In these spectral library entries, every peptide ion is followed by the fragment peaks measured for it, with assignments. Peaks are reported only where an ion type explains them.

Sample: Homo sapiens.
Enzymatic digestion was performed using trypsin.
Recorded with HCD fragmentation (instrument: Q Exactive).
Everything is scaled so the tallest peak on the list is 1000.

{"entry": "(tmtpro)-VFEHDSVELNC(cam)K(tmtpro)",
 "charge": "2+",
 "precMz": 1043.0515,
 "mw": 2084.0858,
 "mz_array": [110.072, 253.093, 305.214, 340.125, 376.288, 404.283, 414.177, 451.320, 510.259, 523.356, 529.204, 551.351, 611.350, 652.398, 680.394, 708.366, 725.393, 789.457, 817.453, 838.476, 932.479, 949.512, 950.501, 967.520, 991.517, 1001.501, 1019.512, 1066.591, 1090.588, 1100.568, 1118.579, 1153.622, 1219.626, 1247.623, 1268.648, 1360.710, 1405.707, 1474.755, 1681.817],
 "intensity_array": [181, 143, 526, 43, 504, 1000, 50, 287, 47, 73, 91, 373, 313, 137, 553, 41, 332, 121, 203, 252, 523, 37, 38, 214, 48, 97, 249, 59, 112, 84, 181, 168, 40, 302, 111, 96, 116, 89, 54],
 "ann": ["immonium H", "int(HD)", "intact tag", "int(HDS)", "a1", "b1", "int(FEH)", "y1", "b6^2", "a2", "int(FEHD)", "b2", "y2", "a3", "b3", "y3-NH3", "y3", "a4", "b4", "y4", "b5", "y5-H2O", "y5-NH3", "y5", "a6", "b6-H2O", "b6", "y6", "a7", "b7-H2O", "b7", "y7", "a8", "b8", "y8", "b9", "y9", "b10", "y11"]}
How sure: secure